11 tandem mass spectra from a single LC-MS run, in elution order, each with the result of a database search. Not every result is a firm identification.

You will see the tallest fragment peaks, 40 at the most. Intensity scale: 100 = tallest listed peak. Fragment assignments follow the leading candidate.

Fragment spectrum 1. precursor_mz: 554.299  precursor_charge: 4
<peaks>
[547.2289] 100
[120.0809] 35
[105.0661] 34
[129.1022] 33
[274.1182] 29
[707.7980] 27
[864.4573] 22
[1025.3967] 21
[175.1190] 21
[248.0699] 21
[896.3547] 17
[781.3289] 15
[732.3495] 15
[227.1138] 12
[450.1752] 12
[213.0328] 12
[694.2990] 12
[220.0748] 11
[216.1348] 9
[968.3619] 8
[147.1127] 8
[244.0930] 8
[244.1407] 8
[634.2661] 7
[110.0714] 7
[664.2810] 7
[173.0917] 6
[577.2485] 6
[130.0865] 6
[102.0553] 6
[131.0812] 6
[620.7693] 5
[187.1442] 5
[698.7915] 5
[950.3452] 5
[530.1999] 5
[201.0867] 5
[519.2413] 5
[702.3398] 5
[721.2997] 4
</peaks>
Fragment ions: nothing assigned
Possible identities: unassigned
Several fragments fit a peptide of similar m/z: SC[Carbamidomethyl]SSSKEDSFPC[Carbamidomethyl]DR (3+, m/z 554.55): 175.1190 [y1]; 248.0699 [b2]; 450.1752 [y3]; 547.2289 [y4]; 694.2990 [y5]; 781.3289 [y6]; 896.3547 [y7]; 968.3619 [b9]; 1025.3967 [y8]

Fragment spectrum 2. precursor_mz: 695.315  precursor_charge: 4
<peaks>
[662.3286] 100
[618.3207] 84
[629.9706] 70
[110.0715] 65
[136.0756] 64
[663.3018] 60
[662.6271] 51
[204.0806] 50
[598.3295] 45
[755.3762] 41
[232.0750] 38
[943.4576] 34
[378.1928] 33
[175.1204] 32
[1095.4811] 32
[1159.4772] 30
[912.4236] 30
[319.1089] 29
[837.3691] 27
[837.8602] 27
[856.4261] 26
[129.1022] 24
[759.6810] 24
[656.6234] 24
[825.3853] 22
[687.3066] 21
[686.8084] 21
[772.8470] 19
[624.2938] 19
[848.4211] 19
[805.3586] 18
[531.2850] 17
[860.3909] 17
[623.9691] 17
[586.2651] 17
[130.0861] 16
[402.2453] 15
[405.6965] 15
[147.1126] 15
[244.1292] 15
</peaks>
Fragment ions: nothing assigned
Possible identities: none found

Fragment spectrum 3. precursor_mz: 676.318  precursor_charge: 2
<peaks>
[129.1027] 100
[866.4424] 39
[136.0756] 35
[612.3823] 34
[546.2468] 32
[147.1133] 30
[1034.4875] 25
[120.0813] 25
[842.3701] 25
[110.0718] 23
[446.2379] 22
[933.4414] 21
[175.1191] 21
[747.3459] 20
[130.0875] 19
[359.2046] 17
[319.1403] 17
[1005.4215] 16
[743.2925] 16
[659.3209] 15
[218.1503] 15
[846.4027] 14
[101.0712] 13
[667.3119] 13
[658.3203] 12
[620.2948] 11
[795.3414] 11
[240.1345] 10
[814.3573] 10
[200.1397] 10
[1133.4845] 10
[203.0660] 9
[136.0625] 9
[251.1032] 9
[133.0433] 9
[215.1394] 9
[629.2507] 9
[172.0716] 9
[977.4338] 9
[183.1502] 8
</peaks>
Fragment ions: nothing assigned
Possible identities: unknown

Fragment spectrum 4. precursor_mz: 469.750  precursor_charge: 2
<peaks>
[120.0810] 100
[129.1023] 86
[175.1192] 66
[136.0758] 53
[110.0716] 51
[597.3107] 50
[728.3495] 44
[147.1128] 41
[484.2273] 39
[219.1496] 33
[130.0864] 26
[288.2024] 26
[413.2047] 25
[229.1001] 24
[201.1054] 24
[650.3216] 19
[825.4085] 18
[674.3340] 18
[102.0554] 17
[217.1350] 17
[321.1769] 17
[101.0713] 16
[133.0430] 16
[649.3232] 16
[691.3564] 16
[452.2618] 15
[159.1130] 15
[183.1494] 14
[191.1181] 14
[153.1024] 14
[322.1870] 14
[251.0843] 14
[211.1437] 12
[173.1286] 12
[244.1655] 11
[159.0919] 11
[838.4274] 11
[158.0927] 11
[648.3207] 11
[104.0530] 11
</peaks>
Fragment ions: 175.1192 [y1]; 484.2273 [y4]; 597.3107 [y5]; 728.3495 [y6]; 825.4085 [y7]; 413.2047 [y7(2+)]; 211.1437 [b2]; 158.0927 [y1-NH3]; 183.1494 [a2]; 104.0530 [imm(M)]; 110.0716 [imm(H)]
Possible identities:
1) LPMIGHDR: 90%
Elemental formula: C40H67N13O11S
Bonds covered: 5 of 7
Order taken from the database: G5-D7

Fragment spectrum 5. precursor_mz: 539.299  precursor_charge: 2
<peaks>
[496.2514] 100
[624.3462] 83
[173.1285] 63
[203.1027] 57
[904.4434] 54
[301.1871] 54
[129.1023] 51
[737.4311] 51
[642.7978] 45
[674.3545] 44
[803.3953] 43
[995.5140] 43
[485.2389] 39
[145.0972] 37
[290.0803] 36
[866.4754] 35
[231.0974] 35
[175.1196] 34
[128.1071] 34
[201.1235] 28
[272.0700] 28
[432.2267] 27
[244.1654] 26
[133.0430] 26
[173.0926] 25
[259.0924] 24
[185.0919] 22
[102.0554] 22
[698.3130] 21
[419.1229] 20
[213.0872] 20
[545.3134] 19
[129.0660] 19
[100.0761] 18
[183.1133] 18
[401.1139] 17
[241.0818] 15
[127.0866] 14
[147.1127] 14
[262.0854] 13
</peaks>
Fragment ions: 147.1127 [y1]; 129.1023 [y1-H2O]; 213.0872 [b2-NH3]
Possible identities:
1) QTAPAYTVVK: 40%
2) QTPSEFLKK: 5%
3) another sequence or form: 55%
Probable co-eluting peptide: VTEC[Carbamidomethyl]EEEIKGYTR (3+, m/z 538.59): 175.1196 [y1]; 201.1235 [b2]; 496.2514 [y4]; 624.3462 [y5]; 737.4311 [y6]; 866.4754 [y7]; 995.5140 [y8]

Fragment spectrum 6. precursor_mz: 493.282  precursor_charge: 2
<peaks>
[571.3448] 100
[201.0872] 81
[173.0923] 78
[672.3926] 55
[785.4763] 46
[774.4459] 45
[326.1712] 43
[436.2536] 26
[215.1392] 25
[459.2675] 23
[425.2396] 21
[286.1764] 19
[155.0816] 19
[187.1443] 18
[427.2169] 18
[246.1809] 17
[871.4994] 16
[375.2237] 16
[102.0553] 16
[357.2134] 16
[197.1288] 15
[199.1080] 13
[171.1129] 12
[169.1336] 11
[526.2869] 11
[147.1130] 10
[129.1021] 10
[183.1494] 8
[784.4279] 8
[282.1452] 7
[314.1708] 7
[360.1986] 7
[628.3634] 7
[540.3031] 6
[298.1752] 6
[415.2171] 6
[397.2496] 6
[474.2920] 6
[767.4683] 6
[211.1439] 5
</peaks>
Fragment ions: nothing assigned
Possible identities: unknown

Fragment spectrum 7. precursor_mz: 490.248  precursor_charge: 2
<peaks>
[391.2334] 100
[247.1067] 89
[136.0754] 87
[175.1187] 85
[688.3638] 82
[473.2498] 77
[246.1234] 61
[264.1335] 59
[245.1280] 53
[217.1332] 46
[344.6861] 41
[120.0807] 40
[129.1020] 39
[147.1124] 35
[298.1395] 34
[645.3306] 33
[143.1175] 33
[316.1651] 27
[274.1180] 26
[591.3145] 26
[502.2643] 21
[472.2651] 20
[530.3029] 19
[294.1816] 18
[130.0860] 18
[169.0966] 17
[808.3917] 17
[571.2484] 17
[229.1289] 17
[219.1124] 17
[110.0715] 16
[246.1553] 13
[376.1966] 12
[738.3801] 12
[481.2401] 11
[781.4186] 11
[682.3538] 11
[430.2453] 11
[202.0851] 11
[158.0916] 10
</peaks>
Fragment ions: 147.1124 [y1]; 294.1816 [y2]; 391.2334 [y3]; 591.3145 [y5]; 688.3638 [y6]; 344.6861 [y6(2+)]; 129.1020 [y1-H2O]; 130.0860 [y1-NH3]; 502.2643 [y4-H2O]; 274.1180 [b2-H2O]; 571.2484 [b5-H2O]; 264.1335 [a2]; 481.2401 [precursor-H2O(2+)]; 169.0966 [internal-PA]; 217.1332 [internal-PF-CO]; 245.1280 [internal-PF]; 298.1395 [internal-PAE]; 120.0807 [imm(F)]; 136.0754 [imm(Y)]
Possible identities:
1) QYPAEPFK: 90%
Elemental formula: C47H66N10O13
Bonds covered: 5 of 7
Order taken from the database: Q1-Y2, A4-E5

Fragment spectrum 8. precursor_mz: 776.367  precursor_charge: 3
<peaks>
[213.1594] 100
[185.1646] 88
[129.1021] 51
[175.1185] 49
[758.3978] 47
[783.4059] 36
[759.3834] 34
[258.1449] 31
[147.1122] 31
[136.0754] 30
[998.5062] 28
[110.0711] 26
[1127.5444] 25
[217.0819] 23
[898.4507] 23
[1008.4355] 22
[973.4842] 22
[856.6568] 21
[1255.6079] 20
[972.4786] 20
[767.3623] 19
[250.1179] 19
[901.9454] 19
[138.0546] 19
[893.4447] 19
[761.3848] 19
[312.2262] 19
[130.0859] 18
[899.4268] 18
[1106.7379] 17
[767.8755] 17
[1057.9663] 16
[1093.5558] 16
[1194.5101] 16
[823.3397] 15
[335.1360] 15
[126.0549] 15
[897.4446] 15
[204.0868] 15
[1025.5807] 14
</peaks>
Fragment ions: 147.1122 [y1]; 1194.5101 [y10]; 823.3397 [y14(2+)]; 1008.4355 [y17(2+)]; 1057.9663 [y18(2+)]; 213.1594 [b2]; 312.2262 [b3]; 129.1021 [y1-H2O]; 130.0859 [y1-NH3]; 258.1449 [y2-H2O]; 185.1646 [a2]; 110.0711 [imm(H)]
Possible identities:
1) VLVLEQHDQAGGC[Carbamidomethyl]C[Carbamidomethyl]HTFVEK: 90%
Elemental formula: C99H155N29O32S2
Bonds covered: 5 of 19
Order taken from the database: V1-L2, L4-Q6, H7-A10, G11-E19

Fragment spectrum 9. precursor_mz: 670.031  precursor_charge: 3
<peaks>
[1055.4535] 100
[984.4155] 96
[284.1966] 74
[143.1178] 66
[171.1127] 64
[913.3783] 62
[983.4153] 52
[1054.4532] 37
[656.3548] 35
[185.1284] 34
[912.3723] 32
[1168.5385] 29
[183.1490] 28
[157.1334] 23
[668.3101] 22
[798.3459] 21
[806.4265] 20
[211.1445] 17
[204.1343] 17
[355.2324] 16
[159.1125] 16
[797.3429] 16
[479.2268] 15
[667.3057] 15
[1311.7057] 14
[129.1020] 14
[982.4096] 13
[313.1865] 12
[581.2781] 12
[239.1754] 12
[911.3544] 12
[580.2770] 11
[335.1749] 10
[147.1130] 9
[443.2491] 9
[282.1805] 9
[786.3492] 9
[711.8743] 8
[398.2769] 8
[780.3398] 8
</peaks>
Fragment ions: nothing assigned
Possible identities: no reliable match

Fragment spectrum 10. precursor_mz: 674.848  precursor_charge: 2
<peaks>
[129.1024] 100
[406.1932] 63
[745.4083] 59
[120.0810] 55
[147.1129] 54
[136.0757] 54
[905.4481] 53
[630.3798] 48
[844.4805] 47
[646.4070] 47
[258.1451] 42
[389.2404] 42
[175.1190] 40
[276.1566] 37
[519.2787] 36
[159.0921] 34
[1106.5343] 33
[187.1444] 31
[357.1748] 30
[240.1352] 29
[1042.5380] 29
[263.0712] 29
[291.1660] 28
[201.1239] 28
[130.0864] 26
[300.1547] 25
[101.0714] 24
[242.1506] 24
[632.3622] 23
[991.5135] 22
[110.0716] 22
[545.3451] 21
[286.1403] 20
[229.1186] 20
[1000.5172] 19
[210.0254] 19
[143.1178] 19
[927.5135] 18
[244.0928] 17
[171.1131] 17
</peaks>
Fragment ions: 175.1190 [y1]; 545.3451 [y5]; 905.4481 [y8]; 258.1451 [b3]; 240.1352 [b3-H2O]
Possible identities:
1) VSASVNDMGSLIR: 75%
2) another sequence or form: 25%

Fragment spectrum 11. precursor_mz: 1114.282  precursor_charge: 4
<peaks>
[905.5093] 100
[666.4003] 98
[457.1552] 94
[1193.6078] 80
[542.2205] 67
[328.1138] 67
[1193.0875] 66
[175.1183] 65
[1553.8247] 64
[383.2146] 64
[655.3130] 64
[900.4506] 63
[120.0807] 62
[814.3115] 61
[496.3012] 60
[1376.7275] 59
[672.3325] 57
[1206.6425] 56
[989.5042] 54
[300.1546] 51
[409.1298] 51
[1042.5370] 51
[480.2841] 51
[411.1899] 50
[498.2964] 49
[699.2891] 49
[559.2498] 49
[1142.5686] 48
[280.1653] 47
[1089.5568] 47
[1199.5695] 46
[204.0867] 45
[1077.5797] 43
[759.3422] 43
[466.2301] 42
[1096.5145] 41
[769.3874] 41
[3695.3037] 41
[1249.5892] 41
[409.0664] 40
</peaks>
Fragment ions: 175.1183 [y1]; 383.2146 [y3]; 496.3012 [y4]; 666.4003 [y6]; 1193.0875 [y21(2+)]; 559.2498 [b5]; 672.3325 [b6]; 900.4506 [b8]; 1142.5686 [b10]; 411.1899 [b4-NH3]; 542.2205 [b5-NH3]; 655.3130 [b6-NH3]; 300.1546 [internal-ALD]; 328.1138 [internal-PDD]; 457.1552 [internal-EPDD]
Possible identities:
1) QALDMILDLEPDDELEDNPNQSDLIEQAAEM[Oxidation]LYGLIHAR: 60%
2) another sequence or form: 40%

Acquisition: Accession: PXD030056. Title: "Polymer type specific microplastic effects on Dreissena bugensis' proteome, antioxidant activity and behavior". The analysed material came from Dreissena rostriformis bugensis. Conditions of this sample: material: digestive gland. The peptides result from digestion with trypsin. Instrument for these spectra: Q Exactive HF-X.